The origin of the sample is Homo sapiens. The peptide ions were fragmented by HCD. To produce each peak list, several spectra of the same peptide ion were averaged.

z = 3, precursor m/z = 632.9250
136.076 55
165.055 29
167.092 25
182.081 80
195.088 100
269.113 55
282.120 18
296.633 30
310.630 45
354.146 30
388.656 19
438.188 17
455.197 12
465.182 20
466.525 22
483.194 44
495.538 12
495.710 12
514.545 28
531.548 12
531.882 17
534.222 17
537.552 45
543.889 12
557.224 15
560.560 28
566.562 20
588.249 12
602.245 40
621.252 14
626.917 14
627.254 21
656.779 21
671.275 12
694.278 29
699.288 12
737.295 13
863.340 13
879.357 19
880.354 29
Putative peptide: HGSGSGHSSSHGQHGSGSSY, probability 99%
Modifications: none
Molecular formula: C74H105N29O31
Calculated mass: 1895.7531 Da
Explained intensity: 65%
Bond coverage: 12 of 19
Matched peaks: 182.081 is y1, 269.113 is y2, 557.224 is y6, 694.278 is y7, 879.357 is y9, 880.354 is y19^2+, 195.088 is b2, 282.120 is b3, 483.194 is b6, 310.630 is b7^2+, 354.146 is b8^2+, 602.245 is b13^2+, 699.288 is b15^2+, 465.182 is b6-18, 388.656 is b9-18^2+, 863.340 is b10-18, 167.092 is a2, 455.197 is a6, 626.917 is prec-18^3+, 627.254 is prec-17^3+, 136.076 is immonium Y